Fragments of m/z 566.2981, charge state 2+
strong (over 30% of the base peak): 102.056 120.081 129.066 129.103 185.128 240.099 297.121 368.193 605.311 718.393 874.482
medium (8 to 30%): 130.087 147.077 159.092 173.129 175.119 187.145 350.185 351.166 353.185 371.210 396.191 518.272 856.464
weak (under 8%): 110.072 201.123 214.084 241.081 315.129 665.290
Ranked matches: {"EQGVLSFWR[Label:13C(6)15N(4)]": "99%"}
Modified residues: a heavy SILAC label on R9; Precursor error: +6.0 ppm; Intensity explained: 70%; Backbone bonds with an ion: 7 of 8; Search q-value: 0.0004; Measured neutral mass: 1130.582 Da
Labelled peaks:
185.13	y1
371.21	y2
518.27	y3
605.31	y4
718.39	y5
874.48	y7
315.13	b3
856.46	y7-H2O
240.10	b2-H2O
241.08	b2-NH3
297.12	b3-H2O
396.19	b4-H2O
102.06	a1
173.13	internal-LS-CO
201.12	internal-LS
120.08	Imm-F
159.09	Imm-W

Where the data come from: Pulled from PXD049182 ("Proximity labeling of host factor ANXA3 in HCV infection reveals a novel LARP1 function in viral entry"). Sample details: organism: Homo sapiens; hepatitis C virus; strain: Huh7.5; material: cell lysate streptavidin pull-down; extract: biotinylated proteins, streptavidin enrichment, in-gel trypsin digest. The peptides come from proteins digested with trypsin. The peptide ions were fragmented by HCD; the mass spectrometer was Q Exactive.